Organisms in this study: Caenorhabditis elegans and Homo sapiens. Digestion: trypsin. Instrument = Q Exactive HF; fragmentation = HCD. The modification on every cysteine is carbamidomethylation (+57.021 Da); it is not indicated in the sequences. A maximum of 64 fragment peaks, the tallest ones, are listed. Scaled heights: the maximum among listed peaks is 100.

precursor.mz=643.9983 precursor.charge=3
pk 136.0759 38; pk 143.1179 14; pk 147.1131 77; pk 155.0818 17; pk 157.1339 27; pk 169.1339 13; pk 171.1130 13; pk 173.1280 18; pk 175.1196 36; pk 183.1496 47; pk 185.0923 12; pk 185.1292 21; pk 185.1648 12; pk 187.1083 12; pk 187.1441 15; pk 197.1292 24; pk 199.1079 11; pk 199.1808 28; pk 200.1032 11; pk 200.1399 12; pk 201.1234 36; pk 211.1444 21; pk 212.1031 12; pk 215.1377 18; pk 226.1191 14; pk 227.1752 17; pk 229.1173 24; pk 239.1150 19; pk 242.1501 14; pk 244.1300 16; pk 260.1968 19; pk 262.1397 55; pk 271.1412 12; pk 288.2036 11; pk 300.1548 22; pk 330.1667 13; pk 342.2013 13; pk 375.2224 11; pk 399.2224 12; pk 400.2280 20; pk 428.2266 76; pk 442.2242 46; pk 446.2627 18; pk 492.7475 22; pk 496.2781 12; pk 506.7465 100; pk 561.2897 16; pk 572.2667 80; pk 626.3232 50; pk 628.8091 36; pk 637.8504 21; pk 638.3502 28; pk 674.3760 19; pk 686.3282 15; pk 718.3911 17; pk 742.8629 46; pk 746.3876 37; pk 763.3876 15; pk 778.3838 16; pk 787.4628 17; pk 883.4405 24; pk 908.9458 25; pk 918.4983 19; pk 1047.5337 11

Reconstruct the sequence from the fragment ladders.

Charge 3+ and m/z 643.9983 put the neutral mass of the precursor at 1928.973 Da.

Stepping through the y ions from the C-terminus, beginning from water plus a proton (19.018):
y1 147.1131: +128.0953 = K
y2 262.1397: +115.0266 = D
y3 375.2224: +113.0827 = L/I
y4 446.2627: +71.0403 = A
y5 561.2897: +115.0270 = D
y6 674.3760: +113.0863 = L/I
y7 787.4628: +113.0868 = L/I
y8 918.4983: +131.0355 = M
y9 1047.5337: +129.0354 = E
Remaining mass between the last y ion and MH+: 882.45 = a gap, not read here

From a start of one proton (1.007), the b ions read from the N-terminal end:
b2 201.1234: +200.1161 = a gap consistent with L/I + S, or T + V
b3 330.1667: +129.0433 = E
b ion 746.3876: +416.2209 = a gap, not read here
b ion 883.4405: +137.0529 = H

Reading, N- to C-terminus: (200.1161 Da)E(416.2209 Da)HEMLLDALDK (unresolved stretches are given as masses). Mass does not tell L from I, so L stands for either.

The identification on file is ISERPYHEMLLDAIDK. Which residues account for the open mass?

Gap 200.1161 -> IS (200.116)
Gap 416.2209 -> RPY (416.217)
The peptide's calculated mass is 1928.967 Da.

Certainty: high
Annotated peaks:
506.7465 → b8(2+)
572.2667 → b9(2+)
147.1131 → y1
262.1397 → y2
442.2242 → b7(2+)
742.8629 → b12(2+)
136.0759 → immonium Y
746.3876 → b6
201.1234 → b2
628.8091 → b10(2+)
199.1808 → int. LL-CO
157.1339 → int. AI-CO
908.9458 → y15(2+)
229.1173 → int. LD
883.4405 → b7
300.1548 → int. LDA
185.1292 → int. AI
918.4983 → y8
674.3760 → y6
446.2627 → y4
173.1280 → a2
227.1752 → int. LL
787.4628 → y7
718.3911 → a6
561.2897 → y5
778.3838 → b13(2+)
244.1300 → y2-H2O
330.1667 → b3
342.2013 → int. LLD
375.2224 → y3
1047.5337 → y9